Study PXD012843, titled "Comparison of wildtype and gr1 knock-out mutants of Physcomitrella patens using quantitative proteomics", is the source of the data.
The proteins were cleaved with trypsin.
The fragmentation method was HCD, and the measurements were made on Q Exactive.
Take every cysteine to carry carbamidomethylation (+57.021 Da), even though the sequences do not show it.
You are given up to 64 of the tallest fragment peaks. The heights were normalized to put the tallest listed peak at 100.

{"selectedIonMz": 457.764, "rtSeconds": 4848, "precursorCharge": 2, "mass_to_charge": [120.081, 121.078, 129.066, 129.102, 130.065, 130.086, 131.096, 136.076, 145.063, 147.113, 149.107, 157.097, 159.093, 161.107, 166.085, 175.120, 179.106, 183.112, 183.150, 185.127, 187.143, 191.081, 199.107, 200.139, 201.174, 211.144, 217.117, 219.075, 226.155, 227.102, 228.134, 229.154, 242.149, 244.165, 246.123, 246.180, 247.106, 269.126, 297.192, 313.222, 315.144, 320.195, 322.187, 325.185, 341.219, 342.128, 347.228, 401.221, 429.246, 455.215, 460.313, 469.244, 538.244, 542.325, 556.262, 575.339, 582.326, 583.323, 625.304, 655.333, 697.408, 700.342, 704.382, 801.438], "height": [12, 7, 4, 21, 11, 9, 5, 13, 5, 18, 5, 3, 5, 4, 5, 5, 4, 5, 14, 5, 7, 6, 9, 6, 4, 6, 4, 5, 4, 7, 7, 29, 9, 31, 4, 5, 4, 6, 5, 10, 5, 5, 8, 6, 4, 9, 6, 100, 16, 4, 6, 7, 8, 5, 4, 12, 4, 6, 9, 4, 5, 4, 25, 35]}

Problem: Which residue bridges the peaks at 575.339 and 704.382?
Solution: Difference 129.043, in line with glutamate (E) (residue mass 129.043).

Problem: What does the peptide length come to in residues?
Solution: 8 amino acid residues.

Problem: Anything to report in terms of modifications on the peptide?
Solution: No.

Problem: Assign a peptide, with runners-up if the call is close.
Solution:
1. IPEDITVK | 0.99

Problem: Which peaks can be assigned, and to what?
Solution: 147.113 y1 | 246.180 y2 | 347.228 y3 | 460.313 y4 | 575.339 y5 | 704.382 y6 | 801.438 y7 | 401.221 y7²⁺ | 211.144 b2 | 455.215 b4 | 129.102 y1-H2O | 130.086 y1-NH3 | 229.154 y2-NH3 | 183.150 a2 | 199.107 int. PE-CO | 227.102 int. PE | 342.128 int. PED | 556.262 int. PEDIT | 655.333 int. PEDITV

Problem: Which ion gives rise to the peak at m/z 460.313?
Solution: Assignment for m/z 460.313: y4, i.e. the last 4 residues (ITVK), charge 1+.